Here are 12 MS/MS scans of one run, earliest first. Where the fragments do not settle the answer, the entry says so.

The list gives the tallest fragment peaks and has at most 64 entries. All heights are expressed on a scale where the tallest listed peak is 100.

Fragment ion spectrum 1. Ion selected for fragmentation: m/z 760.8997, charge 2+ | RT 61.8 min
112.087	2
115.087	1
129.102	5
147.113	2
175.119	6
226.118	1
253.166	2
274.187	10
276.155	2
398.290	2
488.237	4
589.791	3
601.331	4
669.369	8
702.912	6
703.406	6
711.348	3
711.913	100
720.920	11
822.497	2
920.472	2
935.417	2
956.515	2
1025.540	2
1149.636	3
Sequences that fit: {"IRKS[+79.9663]NQIPTEVR": "90%"}
Explained peaks: imm R-NH3 = 112.087 | y(1) = 175.119 | b(2)-NH3 = 253.166 | y(2) = 274.187 | b(3) = 398.290 | y(5) = 601.331 | precursor-H3PO4²⁺ = 711.913 | b(7)-H3PO4 = 822.497 | b(7) = 920.472 | y(8) = 956.515 | y(9)-H3PO4 = 1025.540 | b(10)-H3PO4 = 1149.636

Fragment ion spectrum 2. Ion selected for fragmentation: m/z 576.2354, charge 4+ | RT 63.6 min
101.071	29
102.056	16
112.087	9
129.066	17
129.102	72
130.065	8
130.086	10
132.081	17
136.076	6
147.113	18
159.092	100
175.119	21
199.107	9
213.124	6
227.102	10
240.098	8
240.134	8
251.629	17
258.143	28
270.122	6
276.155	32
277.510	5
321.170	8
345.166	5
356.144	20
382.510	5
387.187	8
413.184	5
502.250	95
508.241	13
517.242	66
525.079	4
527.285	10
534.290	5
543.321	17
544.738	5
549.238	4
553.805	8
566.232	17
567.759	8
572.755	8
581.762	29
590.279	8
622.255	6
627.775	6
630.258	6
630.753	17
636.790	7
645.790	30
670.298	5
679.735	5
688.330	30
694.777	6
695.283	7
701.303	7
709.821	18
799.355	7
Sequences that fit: {"KRGHTAS[+79.9663]ES[+79.9663]DEQQWPEEK": "50%", "KRGHT[+79.9663]AS[+79.9663]ESDEQQWPEEK": "20%", "KRGHT[+79.9663]ASES[+79.9663]DEQQWPEEK": "15%"}
The peaks do not settle the modification site.
Explained peaks, taking the likeliest candidate: imm Q = 101.071 | imm E = 102.056 | imm R-NH3 = 112.087 | y(1)-H2O = 129.102 | y(1)-NH3 = 130.086 | y(1) = 147.113 | imm W = 159.092 | int PE-CO = 199.107 | int PE = 227.102 | y(4)²⁺ = 251.629 | y(2)-H2O = 258.143 | y(2) = 276.155 | int PEE = 356.144 | y(3)-H2O = 387.187 | int WPE = 413.184 | y(4) = 502.250 | b(10)-H3PO4²⁺ = 566.232 | b(11)-H3PO4²⁺ = 630.753 | b(11)²⁺ = 679.735 | y(5) = 688.330 | b(12)-H3PO4²⁺ = 694.777 | b(12)-H3PO4²⁺ iso1 = 695.283 | y(6)-NH3 = 799.355

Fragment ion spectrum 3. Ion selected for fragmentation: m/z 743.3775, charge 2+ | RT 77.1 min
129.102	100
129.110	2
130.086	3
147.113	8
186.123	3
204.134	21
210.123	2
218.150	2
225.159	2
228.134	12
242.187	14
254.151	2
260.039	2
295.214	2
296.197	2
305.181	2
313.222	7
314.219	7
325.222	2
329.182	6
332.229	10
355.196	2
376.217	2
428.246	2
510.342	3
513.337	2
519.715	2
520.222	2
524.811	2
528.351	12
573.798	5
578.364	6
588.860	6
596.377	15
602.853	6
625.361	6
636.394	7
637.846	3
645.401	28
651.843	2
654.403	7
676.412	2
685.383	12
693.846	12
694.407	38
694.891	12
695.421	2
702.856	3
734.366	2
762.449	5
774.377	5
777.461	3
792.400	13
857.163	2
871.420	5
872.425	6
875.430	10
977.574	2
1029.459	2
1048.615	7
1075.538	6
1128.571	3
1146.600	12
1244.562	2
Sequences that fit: {"LKATVT[+79.9663]PS[+79.9663]PVKGK": "99%"}
Explained peaks: y(1)-H2O = 129.102 | y(1)-NH3 = 130.086 | y(1) = 147.113 | y(2)-H2O = 186.123 | y(2) = 204.134 | b(2)-NH3 = 225.159 | b(2) = 242.187 | b(3)-H2O = 295.214 | b(3)-NH3 = 296.197 | b(3) = 313.222 | y(3)-H2O = 314.219 | int PVK = 325.222 | y(3) = 332.229 | b(5) = 513.337 | b(9)-NH3²⁺ = 519.715 | y(5) = 528.351 | y(11)-H3PO4²⁺ = 573.798 | b(6)-H3PO4 = 596.377 | y(12)-H3PO4²⁺ = 637.846 | precursor-H2O²⁺ = 734.366 | b(7)-NH3 = 774.377 | y(7) = 792.400 | y(8)-H3PO4 = 875.430 | y(11)-H3PO4 = 1146.600 | y(11) = 1244.562

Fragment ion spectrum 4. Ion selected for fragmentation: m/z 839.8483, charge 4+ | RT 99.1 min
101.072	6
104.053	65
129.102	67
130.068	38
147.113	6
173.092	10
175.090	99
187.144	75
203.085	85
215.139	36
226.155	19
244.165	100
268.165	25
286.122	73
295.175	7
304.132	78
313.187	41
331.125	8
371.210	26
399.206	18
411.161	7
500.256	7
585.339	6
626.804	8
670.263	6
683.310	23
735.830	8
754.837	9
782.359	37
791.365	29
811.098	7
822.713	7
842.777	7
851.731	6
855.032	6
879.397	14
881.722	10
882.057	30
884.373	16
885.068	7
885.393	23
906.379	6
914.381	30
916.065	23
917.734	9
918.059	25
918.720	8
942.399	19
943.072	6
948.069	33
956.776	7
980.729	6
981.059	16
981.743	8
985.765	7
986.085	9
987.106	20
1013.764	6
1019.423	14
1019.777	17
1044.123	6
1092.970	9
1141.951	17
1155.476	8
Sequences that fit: {"MATLTSGGEKPNKDLESC[+57.0215]S[+79.9663]DDDNQGSKS[+79.9663]PK": "65%", "MATLTSGGEKPNKDLES[+79.9663]C[+57.0215]SDDDNQGSKS[+79.9663]PK": "20%"}
The peaks do not settle the modification site.
Explained peaks, taking the likeliest candidate: imm Q = 101.072 | imm M = 104.053 | y(1)-H2O = 129.102 | y(1) = 147.113 | int AT = 173.092 | a(2) = 175.090 | int TL-CO = 187.144 | b(2) = 203.085 | int TL = 215.139 | y(2)-H2O = 226.155 | y(2) = 244.165 | b(3)-H2O = 286.122 | b(3) = 304.132 | y(3)-H3PO4 = 313.187 | int SGGE = 331.125 | b(4)-H2O = 399.206 | y(3) = 411.161 | b(5)-H2O = 500.256 | y(6)-H3PO4 = 585.339 | y(12)-H3PO4²⁺ = 670.263 | y(6) = 683.310 | y(14)²⁺ = 842.777 | y(26)³⁺ = 980.729 | y(26)³⁺ iso1 = 981.059 | y(20)-H3PO4²⁺ = 1141.951 | y(10) = 1155.476

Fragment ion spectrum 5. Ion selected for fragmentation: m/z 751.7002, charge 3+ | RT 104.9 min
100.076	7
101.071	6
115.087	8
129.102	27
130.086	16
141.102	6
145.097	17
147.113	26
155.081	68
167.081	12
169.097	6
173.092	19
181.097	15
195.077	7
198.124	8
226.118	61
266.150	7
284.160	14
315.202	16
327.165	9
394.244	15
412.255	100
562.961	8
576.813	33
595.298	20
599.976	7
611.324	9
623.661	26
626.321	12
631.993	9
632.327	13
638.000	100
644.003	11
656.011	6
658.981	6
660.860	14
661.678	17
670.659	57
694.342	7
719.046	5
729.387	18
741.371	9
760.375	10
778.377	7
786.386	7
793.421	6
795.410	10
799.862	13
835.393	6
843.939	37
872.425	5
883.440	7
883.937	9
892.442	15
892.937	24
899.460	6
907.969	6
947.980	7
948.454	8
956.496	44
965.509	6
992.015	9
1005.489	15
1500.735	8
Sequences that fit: {"ATAPQTQHVS[+79.9663]PMRQVEPPAK": "99%"}
Explained peaks: imm Q = 101.071 | y(1)-H2O = 129.102 | y(1)-NH3 = 130.086 | int AP-CO = 141.102 | a(2) = 145.097 | y(1) = 147.113 | b(2)-H2O = 155.081 | int AP = 169.097 | b(2) = 173.092 | b(3)-H2O = 226.118 | int PPA = 266.150 | y(3) = 315.202 | int PQT = 327.165 | y(4)-H2O = 394.244 | y(4) = 412.255 | y(10)²⁺ = 576.813 | y(11)-H3PO4²⁺ = 611.324 | y(12)-H3PO4²⁺ = 660.860 | y(17)³⁺ = 670.659 | b(13)-H3PO4²⁺ = 694.342 | precursor-H3PO4³⁺ = 719.046 | y(13)-H3PO4²⁺ = 729.387 | int PMRQVE = 741.371 | y(13)²⁺ = 778.377 | y(14)-H3PO4²⁺ = 793.421 | y(15)-H3PO4²⁺ = 843.939 | b(16)-H3PO4²⁺ = 872.425 | y(15)²⁺ = 892.937 | y(16)-H3PO4²⁺ = 907.969 | y(17)-H3PO4²⁺ = 956.496 | y(18)-H3PO4²⁺ = 992.015 | y(17)²⁺ = 1005.489

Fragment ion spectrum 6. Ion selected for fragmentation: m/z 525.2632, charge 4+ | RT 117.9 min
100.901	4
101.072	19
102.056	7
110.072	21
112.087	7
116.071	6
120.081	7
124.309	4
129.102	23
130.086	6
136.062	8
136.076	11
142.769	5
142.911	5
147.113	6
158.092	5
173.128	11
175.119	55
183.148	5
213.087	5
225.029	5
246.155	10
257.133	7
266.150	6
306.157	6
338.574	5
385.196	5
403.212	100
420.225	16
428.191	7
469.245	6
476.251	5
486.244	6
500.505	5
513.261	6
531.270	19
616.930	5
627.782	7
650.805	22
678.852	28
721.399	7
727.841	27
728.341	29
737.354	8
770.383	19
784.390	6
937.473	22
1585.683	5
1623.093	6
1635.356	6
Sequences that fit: {"IS[+79.9663]PEERRSPPAPGLQPMR": "70%", "ISPEERRS[+79.9663]PPAPGLQPMR": "20%"}
The peaks do not settle the modification site.
Explained peaks, taking the likeliest candidate: imm Q = 101.072 | imm E = 102.056 | imm R-NH3 = 112.087 | y(1)-NH3 = 158.092 | y(1) = 175.119 | int PPA = 266.150 | y(2) = 306.157 | y(3) = 403.212 | int PPAPG = 420.225 | b(8)-H3PO4²⁺ = 469.245 | y(4)-H2O = 513.261 | y(4) = 531.270 | b(11)²⁺ = 650.805 | b(13)-H3PO4²⁺ = 678.852 | b(13)²⁺ = 727.841 | b(13)²⁺ iso1 = 728.341 | b(14)²⁺ = 784.390

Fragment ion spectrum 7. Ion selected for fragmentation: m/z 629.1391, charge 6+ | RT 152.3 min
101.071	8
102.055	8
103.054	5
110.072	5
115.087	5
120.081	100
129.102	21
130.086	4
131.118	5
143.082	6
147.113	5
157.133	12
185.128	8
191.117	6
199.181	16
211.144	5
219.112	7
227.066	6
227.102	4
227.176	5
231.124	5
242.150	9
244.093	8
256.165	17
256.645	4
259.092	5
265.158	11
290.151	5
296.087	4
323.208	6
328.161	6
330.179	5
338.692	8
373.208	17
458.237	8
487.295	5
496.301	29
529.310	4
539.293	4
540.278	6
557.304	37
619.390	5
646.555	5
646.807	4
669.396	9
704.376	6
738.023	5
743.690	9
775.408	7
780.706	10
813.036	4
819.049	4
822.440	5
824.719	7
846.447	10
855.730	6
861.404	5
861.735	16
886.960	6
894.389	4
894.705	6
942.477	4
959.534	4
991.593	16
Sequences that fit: {"TKGGNVFAALIQDQS[+79.9663]EEEEEEEKHPPKPAKPEK": "90%"}
Explained peaks: imm Q = 101.071 | imm E = 102.055 | imm H = 110.072 | int AA-CO = 115.087 | imm F = 120.081 | y(1)-H2O = 129.102 | y(1)-NH3 = 130.086 | int AA = 143.082 | y(1) = 147.113 | int AL-CO = 157.133 | int AL = 185.128 | int FA-CO = 191.117 | int LI-CO = 199.181 | int FA = 219.112 | int PE = 227.102 | int LI = 227.176 | y(4)-H2O²⁺ = 242.150 | int QD = 244.093 | int AAL = 256.165 | int EE = 259.092 | int FAA = 290.151 | int PPK = 323.208 | int GGNV = 328.161 | y(3) = 373.208 | b(5) = 458.237 | y(9)-H2O²⁺ = 487.295 | y(9)²⁺ = 496.301 | a(6) = 529.310 | b(6)-H2O = 539.293 | b(6)-NH3 = 540.278 | b(6) = 557.304 | int PPKPAK = 619.390 | y(6) = 669.396 | b(7) = 704.376 | b(8) = 775.408 | y(20)³⁺ = 819.049 | y(14)²⁺ = 822.440 | b(9) = 846.447 | b(16)-H2O²⁺ = 861.404 | y(15)²⁺ = 886.960 | y(16)-H2O²⁺ = 942.477 | b(10) = 959.534 | y(9) = 991.593

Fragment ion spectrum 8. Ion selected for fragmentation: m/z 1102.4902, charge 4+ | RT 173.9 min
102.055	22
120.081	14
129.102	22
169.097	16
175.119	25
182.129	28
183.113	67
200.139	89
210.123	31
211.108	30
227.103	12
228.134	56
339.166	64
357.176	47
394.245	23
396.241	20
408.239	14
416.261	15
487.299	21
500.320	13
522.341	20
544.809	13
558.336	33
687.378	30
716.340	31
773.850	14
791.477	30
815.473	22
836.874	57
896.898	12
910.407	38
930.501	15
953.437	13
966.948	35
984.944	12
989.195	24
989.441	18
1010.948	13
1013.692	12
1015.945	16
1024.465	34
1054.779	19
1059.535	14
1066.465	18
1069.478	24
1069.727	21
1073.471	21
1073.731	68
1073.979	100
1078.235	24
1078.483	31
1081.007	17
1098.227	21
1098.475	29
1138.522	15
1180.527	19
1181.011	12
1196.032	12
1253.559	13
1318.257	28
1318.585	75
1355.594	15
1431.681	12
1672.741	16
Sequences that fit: {"QVEPPAKKPATPAEDDEDDDIDLFGS[+79.9663]DNEEEDKEAAQLR": "99%"}
Explained peaks: imm E = 102.055 | imm F = 120.081 | int PA = 169.097 | y(1) = 175.119 | a(2) = 200.139 | b(2)-H2O = 210.123 | b(2)-NH3 = 211.108 | int EP = 227.103 | b(2) = 228.134 | b(3)-H2O = 339.166 | b(3) = 357.176 | int PPAK = 394.245 | y(7)²⁺ = 408.239 | y(3) = 416.261 | y(4) = 487.299 | int PPAKK = 522.341 | y(5) = 558.336 | y(6) = 687.378 | y(12)²⁺ = 716.340 | y(13)²⁺ = 773.850 | y(7) = 815.473 | y(15)-H3PO4²⁺ = 836.874 | y(16)-H3PO4²⁺ = 910.407 | y(8) = 930.501 | y(17)-H3PO4²⁺ = 966.948 | y(17)²⁺ = 1015.945 | y(18)-H3PO4²⁺ = 1024.465 | y(9) = 1059.535 | b(20)-NH3²⁺ = 1066.465 | y(19)-H3PO4²⁺ = 1081.007 | precursor-NH3⁴⁺ = 1098.227 | precursor-NH3⁴⁺ iso1 = 1098.475 | y(20)-H3PO4²⁺ = 1138.522 | b(22)-NH3²⁺ = 1180.527 | y(21)-H3PO4²⁺ = 1196.032 | y(35)³⁺ = 1318.585 | y(12) = 1431.681 | y(15)-H3PO4 = 1672.741

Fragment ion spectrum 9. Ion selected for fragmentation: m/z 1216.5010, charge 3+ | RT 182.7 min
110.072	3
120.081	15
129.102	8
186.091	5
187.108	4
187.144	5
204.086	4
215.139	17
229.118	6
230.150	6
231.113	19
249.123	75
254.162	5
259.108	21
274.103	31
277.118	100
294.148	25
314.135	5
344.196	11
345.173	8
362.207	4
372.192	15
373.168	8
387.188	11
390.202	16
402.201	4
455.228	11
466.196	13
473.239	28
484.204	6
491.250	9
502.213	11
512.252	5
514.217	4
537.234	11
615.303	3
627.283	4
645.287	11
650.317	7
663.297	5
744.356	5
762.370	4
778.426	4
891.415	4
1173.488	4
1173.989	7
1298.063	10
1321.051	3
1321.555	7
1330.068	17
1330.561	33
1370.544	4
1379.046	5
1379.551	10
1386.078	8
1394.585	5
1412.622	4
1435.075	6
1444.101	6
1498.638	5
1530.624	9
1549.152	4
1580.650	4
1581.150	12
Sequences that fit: {"EFITGDVEPTDAESEWHS[+79.9663]ENEEEEKLAGDM[+15.9949]K": "55%", "EFITGDVEPTDAES[+79.9663]EWHSENEEEEKLAGDM[+15.9949]K": "30%"}
The peaks do not settle the modification site.
Explained peaks, taking the likeliest candidate: imm H = 110.072 | imm F = 120.081 | y(1)-H2O = 129.102 | int IT-CO = 187.144 | int IT = 215.139 | int VE = 229.118 | y(2)-CH4SO = 230.150 | a(2) = 249.123 | b(2)-H2O = 259.108 | int TGD = 274.103 | b(2) = 277.118 | y(2) = 294.148 | int PTD = 314.135 | a(3) = 362.207 | b(3)-H2O = 372.192 | int EEK = 387.188 | b(3) = 390.202 | y(4)-CH4SO = 402.201 | y(4) = 466.196 | b(4)-H2O = 473.239 | b(4) = 491.250 | int PTDAE = 514.217 | y(5) = 537.234 | b(6)-H2O = 645.287 | y(6) = 650.317 | b(6) = 663.297 | b(7)-H2O = 744.356 | b(7) = 762.370 | b(8) = 891.415 | y(20)-H3PO4²⁺ = 1173.488 | y(20)-H3PO4²⁺ iso1 = 1173.989 | y(23)-H3PO4²⁺ = 1330.068 | y(23)-H3PO4²⁺ iso1 = 1330.561 | y(23)-NH3²⁺ = 1370.544 | y(23)²⁺ = 1379.046 | y(23)²⁺ iso1 = 1379.551 | y(24)-H3PO4²⁺ = 1394.585 | y(25)-H3PO4²⁺ = 1444.101 | y(28)-H3PO4²⁺ = 1580.650 | y(28)-H3PO4²⁺ iso1 = 1581.150

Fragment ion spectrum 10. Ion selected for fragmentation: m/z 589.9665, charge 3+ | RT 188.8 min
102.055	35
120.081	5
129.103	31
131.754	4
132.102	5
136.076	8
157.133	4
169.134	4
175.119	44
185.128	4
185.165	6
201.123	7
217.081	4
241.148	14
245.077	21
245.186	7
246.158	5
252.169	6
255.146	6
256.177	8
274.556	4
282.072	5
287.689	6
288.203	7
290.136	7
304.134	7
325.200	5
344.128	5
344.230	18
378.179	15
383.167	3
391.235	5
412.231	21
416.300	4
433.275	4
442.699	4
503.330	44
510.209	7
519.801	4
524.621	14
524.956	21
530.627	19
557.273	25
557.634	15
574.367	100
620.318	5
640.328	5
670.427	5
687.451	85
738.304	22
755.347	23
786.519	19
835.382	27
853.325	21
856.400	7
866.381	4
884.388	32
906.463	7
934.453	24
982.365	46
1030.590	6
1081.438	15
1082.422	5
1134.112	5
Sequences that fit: {"RVSS[+79.9663]PMDEVLASLKR": "60%", "RVS[+79.9663]SPMDEVLASLKR": "40%"}
The peaks do not settle the modification site.
Explained peaks, taking the likeliest candidate: imm E = 102.055 | b(2)-NH3²⁺ = 120.081 | int LA-CO = 157.133 | y(1) = 175.119 | int LA = 185.128 | int SL = 201.123 | int DE-CO = 217.081 | int DE = 245.077 | y(4)²⁺ = 252.169 | b(5)-H3PO4²⁺ = 255.146 | b(2) = 256.177 | y(5)²⁺ = 287.689 | b(5)²⁺ = 304.134 | b(3)-H2O = 325.200 | int PMD = 344.128 | y(6)²⁺ = 344.230 | b(7)-H3PO4²⁺ = 378.179 | b(4)-H3PO4 = 412.231 | y(3) = 416.300 | b(8)-H3PO4²⁺ = 442.699 | y(4) = 503.330 | b(4) = 510.209 | y(5) = 574.367 | b(6)-H3PO4 = 640.328 | y(6)-NH3 = 670.427 | y(6) = 687.451 | b(6) = 738.304 | b(7)-H3PO4 = 755.347 | y(7) = 786.519 | b(7) = 853.325 | b(8)-H3PO4 = 884.388 | b(8) = 982.365 | y(9) = 1030.590 | b(9) = 1081.438

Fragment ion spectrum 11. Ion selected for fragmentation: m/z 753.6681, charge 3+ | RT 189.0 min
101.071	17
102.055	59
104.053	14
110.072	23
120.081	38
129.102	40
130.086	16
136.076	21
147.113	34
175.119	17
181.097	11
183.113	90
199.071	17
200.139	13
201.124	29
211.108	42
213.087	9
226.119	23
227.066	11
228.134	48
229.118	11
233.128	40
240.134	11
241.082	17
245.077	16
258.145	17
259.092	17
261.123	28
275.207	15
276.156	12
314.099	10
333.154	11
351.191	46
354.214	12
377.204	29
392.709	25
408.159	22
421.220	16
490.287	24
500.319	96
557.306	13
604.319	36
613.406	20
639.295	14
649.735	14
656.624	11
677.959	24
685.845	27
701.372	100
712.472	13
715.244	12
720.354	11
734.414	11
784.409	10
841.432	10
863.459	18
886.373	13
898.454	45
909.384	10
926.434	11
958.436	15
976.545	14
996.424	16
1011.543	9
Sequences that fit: {"INPYM[+15.9949]SS[+79.9663]PC[+57.0215]HIEMILTEK": "95%"}
Explained peaks: imm E = 102.055 | imm M = 104.053 | imm H = 110.072 | y(1)-H2O = 129.102 | y(1)-NH3 = 130.086 | imm Y = 136.076 | y(1) = 147.113 | a(2) = 200.139 | b(2)-NH3 = 211.108 | b(2) = 228.134 | y(2)-H2O = 258.145 | y(2) = 276.156 | y(3) = 377.204 | int PYM[+15.9949] = 408.159 | y(4) = 490.287 | y(9)²⁺ = 557.306 | y(16)³⁺ = 677.959 | y(11)²⁺ = 685.845 | y(12)-H3PO4²⁺ = 720.354 | y(6) = 734.414 | y(7) = 863.459 | y(14)²⁺ = 886.373 | y(8) = 976.545

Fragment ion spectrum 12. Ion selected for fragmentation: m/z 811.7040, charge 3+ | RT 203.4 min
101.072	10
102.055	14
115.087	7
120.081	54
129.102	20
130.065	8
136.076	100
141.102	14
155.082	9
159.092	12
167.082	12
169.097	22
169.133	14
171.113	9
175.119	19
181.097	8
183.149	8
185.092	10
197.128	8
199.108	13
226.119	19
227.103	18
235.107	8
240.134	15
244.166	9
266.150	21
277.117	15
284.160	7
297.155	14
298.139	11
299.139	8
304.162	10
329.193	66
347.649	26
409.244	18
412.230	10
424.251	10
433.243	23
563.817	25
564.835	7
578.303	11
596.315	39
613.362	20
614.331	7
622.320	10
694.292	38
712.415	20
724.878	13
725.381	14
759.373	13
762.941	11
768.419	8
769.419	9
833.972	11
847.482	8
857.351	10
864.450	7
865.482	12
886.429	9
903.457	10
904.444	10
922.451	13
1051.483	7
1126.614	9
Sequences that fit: {"QKDFLDGVYAFEYYPST[+79.9663]PGR": "85%"}
Explained peaks: a(1) = 101.072 | imm E = 102.055 | b(2)-H2O²⁺ = 120.081 | imm Y = 136.076 | int PG = 155.082 | int PS-H2O = 167.082 | y(1) = 175.119 | int PS = 185.092 | int YA = 235.107 | b(2)-NH3 = 240.134 | int FE = 277.117 | y(3) = 329.193 | y(6)²⁺ = 347.649 | y(4)-H3PO4 = 412.230 | y(6)-H3PO4 = 596.315 | b(5)-H2O = 614.331 | y(6) = 694.292 | y(7)-H3PO4 = 759.373 | y(7) = 857.351 | b(8)-NH3 = 886.429 | b(8) = 903.457 | y(9)-H3PO4 = 1051.483

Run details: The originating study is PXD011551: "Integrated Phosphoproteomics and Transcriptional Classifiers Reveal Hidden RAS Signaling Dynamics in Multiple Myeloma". Organism(s): Homo sapiens. Phosphoproteomics of human multiple myeloma cell lines to study RAS-related signaling. Here two lines, MM.1S and AMO-1, are profiled in three biological replicates each, label-free. Cells lysed in guanidine HCl, trypsin digested, desalted on C18, phosphopeptides enriched by Fe3+-IMAC; nanoLC 3.5 h gradient on C18, Q Exactive Plus, data-dependent HCD, label-free. Recorded for this sample: health: multiple myeloma; strain: AMO-1; extract: phosphopeptide enrichment (Fe3+-IMAC). Protein digestion was performed with trypsin. The instrument was Q Exactive Plus, and the fragmentation method was HCD.